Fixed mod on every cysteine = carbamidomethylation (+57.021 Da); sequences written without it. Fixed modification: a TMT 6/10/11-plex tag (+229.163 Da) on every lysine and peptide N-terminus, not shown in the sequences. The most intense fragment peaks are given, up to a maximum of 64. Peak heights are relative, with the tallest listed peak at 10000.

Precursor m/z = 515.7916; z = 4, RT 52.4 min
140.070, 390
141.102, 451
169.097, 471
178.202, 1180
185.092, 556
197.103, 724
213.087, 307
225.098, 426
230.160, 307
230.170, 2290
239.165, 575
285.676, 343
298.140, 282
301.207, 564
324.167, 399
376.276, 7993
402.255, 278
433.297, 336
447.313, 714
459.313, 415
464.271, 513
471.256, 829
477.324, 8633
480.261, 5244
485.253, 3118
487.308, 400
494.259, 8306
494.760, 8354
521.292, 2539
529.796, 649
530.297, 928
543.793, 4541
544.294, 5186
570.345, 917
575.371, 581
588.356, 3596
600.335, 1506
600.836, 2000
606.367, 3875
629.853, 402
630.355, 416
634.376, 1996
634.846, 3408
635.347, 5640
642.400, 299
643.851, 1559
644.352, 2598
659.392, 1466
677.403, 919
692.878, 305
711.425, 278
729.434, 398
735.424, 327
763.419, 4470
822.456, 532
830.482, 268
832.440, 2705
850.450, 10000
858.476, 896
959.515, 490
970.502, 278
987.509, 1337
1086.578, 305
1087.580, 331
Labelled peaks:
m/z 376.28: y1
m/z 477.32: y2
m/z 239.17: y2^2
m/z 606.37: y3
m/z 677.40: y4
m/z 301.21: b1
m/z 464.27: b2
m/z 521.29: b3
m/z 634.38: b4
m/z 763.42: b5
m/z 850.45: b6
m/z 987.51: b7
m/z 494.26: b7^2
m/z 1086.58: b8
m/z 543.79: b8^2
m/z 600.34: b9^2
m/z 643.85: b10^2
m/z 459.31: y2-18
m/z 230.16: y2-18^2
m/z 588.36: y3-18
m/z 659.39: y4-18
m/z 832.44: b6-18
m/z 485.25: b7-18^2
m/z 634.85: b10-18^2
m/z 735.42: a5
m/z 822.46: a6
m/z 959.52: a7
m/z 141.10: internal PA-28
m/z 169.10: internal PA
m/z 185.09: internal SP
m/z 197.10: internal SH-28
m/z 225.10: internal SH
m/z 298.14: internal PAE
m/z 324.17: internal SHV
m/z 230.17: cleaved tag
m/z 494.76: b7^2 isotope
m/z 544.29: b8^2 isotope
m/z 600.84: b9^2 isotope
m/z 1087.58: b8 isotope
Proposed sequence: AYGIESHVLSPAETK
Reliability: near certain
Elemental formula: C87[13C]8H152N20[15N]2O28; Calculated mass: 2059.1356 Da; Intensity explained: 80%; Species: Mus musculus
Looks chimeric with: VIEASEIQAK [z=3] - y2 447.31, y3 575.37, b4 642.40, b5 729.43, b6 858.48

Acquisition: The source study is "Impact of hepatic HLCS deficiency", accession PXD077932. organism=Mus musculus. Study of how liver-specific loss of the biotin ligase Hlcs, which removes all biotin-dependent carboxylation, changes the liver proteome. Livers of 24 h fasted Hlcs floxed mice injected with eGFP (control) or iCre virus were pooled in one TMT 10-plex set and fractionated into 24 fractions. Conditions of this sample: run type: fraction series; material: liver; genotype: Hlcs floxed; time: 24 h fasted; tmt mix: eGFP-injected control and iCre-injected Hlcs liver knockout; fraction: 3. The proteins were cleaved with trypsin. How were the spectra acquired? On Orbitrap Fusion Lumos, using HCD.